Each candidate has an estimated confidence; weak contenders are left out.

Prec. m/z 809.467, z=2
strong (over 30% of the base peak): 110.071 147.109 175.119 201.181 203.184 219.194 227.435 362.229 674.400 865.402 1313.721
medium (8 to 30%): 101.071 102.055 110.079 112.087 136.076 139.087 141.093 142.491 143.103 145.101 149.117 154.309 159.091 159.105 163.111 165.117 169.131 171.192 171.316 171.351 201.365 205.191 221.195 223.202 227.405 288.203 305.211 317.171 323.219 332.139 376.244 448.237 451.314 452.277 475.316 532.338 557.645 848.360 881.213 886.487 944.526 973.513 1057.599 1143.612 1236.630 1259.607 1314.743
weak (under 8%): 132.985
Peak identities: y1 175.119, y3 448.237, y5 674.400, y7 886.487, y8 973.513, y10 1143.612, b1 362.229, b2 475.316, b3 532.338, b7 944.526, b8 1057.599, y2-NH3 332.139, imm R-NH3 112.087, tag ion 305.211
Hits:
1) [+304.2054]-GLGLSPDLIVC[+71.0371]R (75%)

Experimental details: Biological source: Capra hircus. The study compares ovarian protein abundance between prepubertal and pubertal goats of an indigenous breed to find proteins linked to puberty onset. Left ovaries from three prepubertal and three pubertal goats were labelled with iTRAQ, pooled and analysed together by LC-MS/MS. Recorded for this sample: strain: Anhui white goat; material: ovary; itraq mix: prepubertal and pubertal ovaries. Cleavage enzyme: trypsin. Recorded on Q Exactive HF.